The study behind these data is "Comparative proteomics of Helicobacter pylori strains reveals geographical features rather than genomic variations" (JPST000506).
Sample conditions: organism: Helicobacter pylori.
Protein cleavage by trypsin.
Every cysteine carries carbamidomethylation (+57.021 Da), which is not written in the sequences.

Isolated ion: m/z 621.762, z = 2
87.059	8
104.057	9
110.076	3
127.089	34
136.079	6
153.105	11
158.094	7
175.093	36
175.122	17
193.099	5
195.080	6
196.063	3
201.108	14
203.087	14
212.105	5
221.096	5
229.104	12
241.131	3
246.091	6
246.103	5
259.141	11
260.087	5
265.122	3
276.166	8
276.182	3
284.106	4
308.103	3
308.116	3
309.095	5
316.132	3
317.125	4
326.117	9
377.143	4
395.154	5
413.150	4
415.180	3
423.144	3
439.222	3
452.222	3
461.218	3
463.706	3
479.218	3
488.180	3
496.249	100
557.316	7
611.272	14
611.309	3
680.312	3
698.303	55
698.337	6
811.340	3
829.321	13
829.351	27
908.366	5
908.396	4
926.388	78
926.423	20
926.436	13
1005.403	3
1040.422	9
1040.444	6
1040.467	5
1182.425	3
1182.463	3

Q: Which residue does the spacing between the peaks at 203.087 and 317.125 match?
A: The gap is 114.038, which matches asparagine (N), residue mass 114.043.

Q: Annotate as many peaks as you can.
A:
| m/z | ion |
|---|---|
| 496.25 | y4+ |
| 926.39 | y8+ |
| 698.30 | y6+ |
| 175.09 | a2+ |
| 829.35 | y7+ |
| 203.09 | b2+ |
| 611.27 | y5+ |
| 259.14 | y2-NH3+ |
| 276.17 | y2+ |
| 158.09 | y1-NH3+ |
| 246.09 | internal-MN |
| 136.08 | imm Y |
| 1040.44 | y9+ |
| 260.09 | internal-SDG |
| 908.40 | y8-H2O+ |
| 317.13 | b3+ |
| 316.13 | internal-PMS |
| 463.71 | y8++ |
| 439.22 | y3+ |
| 479.22 | y4-NH3+ |
| 415.18 | y7++ |
| 680.31 | y6-H2O+ |
| 811.34 | y7-H2O+ |
| 488.18 | internal-PMSDG |

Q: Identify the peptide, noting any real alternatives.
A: AMNPMSDGYTR, 99%